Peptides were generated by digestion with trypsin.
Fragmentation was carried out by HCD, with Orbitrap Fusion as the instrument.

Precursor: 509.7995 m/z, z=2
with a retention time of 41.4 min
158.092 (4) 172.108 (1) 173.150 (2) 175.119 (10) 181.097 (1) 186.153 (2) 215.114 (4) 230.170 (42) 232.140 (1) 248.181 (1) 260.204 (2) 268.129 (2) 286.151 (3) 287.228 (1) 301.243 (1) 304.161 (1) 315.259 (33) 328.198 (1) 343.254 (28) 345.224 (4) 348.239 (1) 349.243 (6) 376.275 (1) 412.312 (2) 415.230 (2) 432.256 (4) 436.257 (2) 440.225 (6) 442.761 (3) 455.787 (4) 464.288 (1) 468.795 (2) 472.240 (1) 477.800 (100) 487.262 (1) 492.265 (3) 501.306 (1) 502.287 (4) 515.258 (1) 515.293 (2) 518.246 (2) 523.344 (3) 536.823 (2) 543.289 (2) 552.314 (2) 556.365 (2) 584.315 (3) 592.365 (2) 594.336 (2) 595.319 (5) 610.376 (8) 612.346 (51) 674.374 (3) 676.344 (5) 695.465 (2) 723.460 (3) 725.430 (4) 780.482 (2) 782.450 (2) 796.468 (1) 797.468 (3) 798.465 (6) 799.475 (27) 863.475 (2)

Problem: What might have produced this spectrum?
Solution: {"[TMT6plex]-IPM[Oxidation]SLGR": "firm"}

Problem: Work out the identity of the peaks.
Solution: 158.092 [y1-NH3], 175.119 [y1], 215.114 [y2-NH3], 230.170 [intact tag], 232.140 [y2], 315.259 [a1], 328.198 [y3-NH3], 343.254 [b1], 345.224 [y3], 412.312 [a2], 415.230 [y4-NH3], 432.256 [y4], 477.800 [parent-CH4SO^2], 515.293 [y5-CH4SO], 523.344 [b3-CH4SO], 610.376 [b4-CH4SO], 612.346 [y6-CH4SO], 674.374 [b4], 676.344 [y6], 723.460 [b5-CH4SO], 780.482 [b6-CH4SO]

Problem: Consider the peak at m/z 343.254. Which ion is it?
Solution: The annotation at m/z 343.254 is b1, which stands for the first residue (I), charge 1+.

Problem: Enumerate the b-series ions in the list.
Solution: b1 and b4.